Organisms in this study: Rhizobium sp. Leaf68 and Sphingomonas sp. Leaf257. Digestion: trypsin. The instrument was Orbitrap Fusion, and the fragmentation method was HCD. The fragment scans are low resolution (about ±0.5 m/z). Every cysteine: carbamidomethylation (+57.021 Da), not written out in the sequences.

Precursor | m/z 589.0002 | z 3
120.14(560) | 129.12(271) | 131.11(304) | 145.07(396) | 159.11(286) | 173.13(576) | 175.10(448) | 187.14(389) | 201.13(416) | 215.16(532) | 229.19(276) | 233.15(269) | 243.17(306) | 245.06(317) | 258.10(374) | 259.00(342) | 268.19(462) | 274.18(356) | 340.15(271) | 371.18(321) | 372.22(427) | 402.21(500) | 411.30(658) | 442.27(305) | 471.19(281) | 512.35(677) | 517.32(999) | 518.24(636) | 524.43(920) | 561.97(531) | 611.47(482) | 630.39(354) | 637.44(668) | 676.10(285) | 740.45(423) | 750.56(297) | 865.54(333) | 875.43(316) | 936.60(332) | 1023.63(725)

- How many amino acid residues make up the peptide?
  16 amino acid residues.

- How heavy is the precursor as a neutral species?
  1763.979 Da, calculated as (m/z − 1.00728) × 3.

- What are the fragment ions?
  a2 145.07 | b2 173.13 | y1 175.10 | b3-H2O 268.19 | y2 274.18 | y3 411.30 | y9^2+ 512.35 | y4 524.43 | y10^2+ 561.97 | y11^2+ 611.47 | y5 637.44 | y12^2+ 676.10 | y13^2+ 740.45 | y6 750.56 | y7 865.54 | y8 936.60 | y9 1023.63

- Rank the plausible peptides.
  #1 ATLEEVVSADLLIHVR | secure, 99%

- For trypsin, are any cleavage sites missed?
  The peptide contains none.